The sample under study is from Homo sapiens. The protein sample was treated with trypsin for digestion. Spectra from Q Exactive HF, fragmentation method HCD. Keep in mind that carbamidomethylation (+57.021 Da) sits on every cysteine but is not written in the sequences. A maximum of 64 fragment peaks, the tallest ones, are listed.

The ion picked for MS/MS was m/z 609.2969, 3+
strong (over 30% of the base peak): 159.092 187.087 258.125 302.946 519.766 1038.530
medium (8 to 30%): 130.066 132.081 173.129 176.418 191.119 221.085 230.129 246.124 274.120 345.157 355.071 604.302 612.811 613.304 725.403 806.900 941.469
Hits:
#1 AWSWAWPTN[Deamidated]HTGALAR | 0.85
#2 another sequence or form | 0.15
Monoisotopic mass: 1824.8696 Da
Matched intensity: 56%
Bonds covered: 6 of 15
Taxon: Homo sapiens
Measured neutral mass: 1824.869 Da
Residues whose order the peaks leave open: A1-W2, W4-A5, T8-N9, H10-R16
Fragment ions:
| m/z | ion |
|---|---|
| 159.092 | W immonium |
| 230.129 | a2 |
| 246.124 | int(WS-CO) |
| 258.125 | b2 |
| 274.120 | int(WS) |
| 345.157 | b3 |
| 519.766 | y10²⁺ |
| 604.302 | y11-NH3²⁺ |
| 612.811 | y11²⁺ |
| 725.403 | y7 |
| 941.469 | y9 |
| 1038.530 | y10 |